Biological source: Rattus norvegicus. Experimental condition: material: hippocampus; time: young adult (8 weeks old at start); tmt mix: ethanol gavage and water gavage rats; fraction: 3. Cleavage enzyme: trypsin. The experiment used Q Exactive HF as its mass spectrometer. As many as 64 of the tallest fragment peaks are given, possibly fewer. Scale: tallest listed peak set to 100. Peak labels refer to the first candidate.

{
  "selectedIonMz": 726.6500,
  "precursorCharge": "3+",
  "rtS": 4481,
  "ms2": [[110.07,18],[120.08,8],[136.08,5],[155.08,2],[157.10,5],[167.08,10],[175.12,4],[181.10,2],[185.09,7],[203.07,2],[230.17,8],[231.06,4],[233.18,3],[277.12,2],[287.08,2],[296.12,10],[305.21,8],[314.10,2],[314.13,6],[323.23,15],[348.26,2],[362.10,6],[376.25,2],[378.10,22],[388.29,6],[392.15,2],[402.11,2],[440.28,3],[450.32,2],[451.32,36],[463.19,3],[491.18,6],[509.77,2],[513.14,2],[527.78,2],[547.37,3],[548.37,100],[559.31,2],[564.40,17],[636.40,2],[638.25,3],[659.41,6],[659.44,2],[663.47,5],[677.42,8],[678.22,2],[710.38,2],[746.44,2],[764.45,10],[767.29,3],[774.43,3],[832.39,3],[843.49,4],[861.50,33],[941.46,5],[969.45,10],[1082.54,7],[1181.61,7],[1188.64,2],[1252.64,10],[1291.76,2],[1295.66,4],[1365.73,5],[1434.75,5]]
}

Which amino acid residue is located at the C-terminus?
K = lysine.

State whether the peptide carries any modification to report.
Yes. The peptide carries the following: oxidation on M3, carbamidomethylation on C8 and a TMTpro tag on K16.

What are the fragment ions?
y2 at 548.37, y1 at 451.32, y5 at 861.50, b3 at 378.10, y4 at 764.45, PSE-H2O internal at 296.12, PS-H2O internal at 167.08, imm. F at 120.08, tag ion at 305.21, y3 at 677.42, PS internal at 185.09, y3-H2O at 659.41, PSE internal at 314.13, b4 at 491.18, PS-CO internal at 157.10, y5-H2O at 843.49, b2 at 231.06, b6 at 767.29, b5 at 638.25, a4 at 463.19, FED internal at 392.15, b3-CH4SO at 314.10, y4-H2O at 746.44, FE internal at 277.12, a2 at 203.07

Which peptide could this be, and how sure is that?
1) DDM[Oxidation]IFEDC[Carbamidomethyl]GSMPSEPK[TMTpro] (confidence 99%)